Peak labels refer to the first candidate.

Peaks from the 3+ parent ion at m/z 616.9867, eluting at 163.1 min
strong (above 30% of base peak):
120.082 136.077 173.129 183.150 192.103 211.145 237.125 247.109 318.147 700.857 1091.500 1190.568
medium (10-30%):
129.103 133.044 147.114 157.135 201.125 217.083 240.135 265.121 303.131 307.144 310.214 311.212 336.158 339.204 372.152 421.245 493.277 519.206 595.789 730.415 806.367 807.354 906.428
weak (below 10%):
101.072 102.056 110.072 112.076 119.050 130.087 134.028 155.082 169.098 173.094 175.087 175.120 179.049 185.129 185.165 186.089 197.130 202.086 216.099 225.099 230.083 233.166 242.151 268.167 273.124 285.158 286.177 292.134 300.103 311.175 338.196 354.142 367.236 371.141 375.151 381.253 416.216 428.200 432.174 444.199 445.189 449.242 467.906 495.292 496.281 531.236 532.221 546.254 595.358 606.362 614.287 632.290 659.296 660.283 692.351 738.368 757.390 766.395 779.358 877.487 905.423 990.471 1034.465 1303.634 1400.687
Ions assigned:
m/z 147.114: y1
m/z 307.144: y2
m/z 444.199: y3
m/z 531.236: y4
m/z 659.296: y5
m/z 806.367: y6
m/z 905.423: y7
m/z 1034.465: y8
m/z 1091.500: y9
m/z 546.254: y9++
m/z 1190.568: y10
m/z 595.789: y10++
m/z 1303.634: y11
m/z 1400.687: y12
m/z 700.857: y12++
m/z 757.390: y13++
m/z 265.121: b2
m/z 336.158: b3
m/z 449.242: b4
m/z 129.103: y1-H2O
m/z 130.087: y1-NH3
m/z 692.351: y12-NH3++
m/z 247.109: b2-H2O
m/z 318.147: b3-H2O
m/z 237.125: a2
m/z 421.245: a4
m/z 155.082: internal-TA-H2O
m/z 157.135: internal-AI-CO
m/z 173.094: internal-TA
m/z 183.150: internal-IP-CO
m/z 185.129: internal-AI
m/z 211.145: internal-IP
m/z 216.099: internal-QS
m/z 225.099: internal-SH
m/z 268.167: internal-TAI-H2O
m/z 286.177: internal-TAI
m/z 310.214: internal-PIV
m/z 367.236: internal-PIVG
m/z 496.281: internal-PIVGQ[+0.9840]
m/z 101.072: imm Q
m/z 110.072: imm H
m/z 120.082: imm F
m/z 133.044: imm C(cam)
m/z 136.077: imm Y
What it could be: {"YTAIPIVGQ[+0.9840]VFQSHC[+57.0215]K": "80%", "YTAIPIVGQVFQ[+0.9840]SHC[+57.0215]K": "15%"}
Same sequence; the site is what is uncertain.
Protein's organism: Homo sapiens
Observed mass: 1847.938 Da

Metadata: Organism(s): Homo sapiens. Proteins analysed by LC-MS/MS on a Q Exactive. Sample details: method: Q Exactive, LC-MS/MS. Protease for the digest: trypsin. The method of fragmentation was HCD.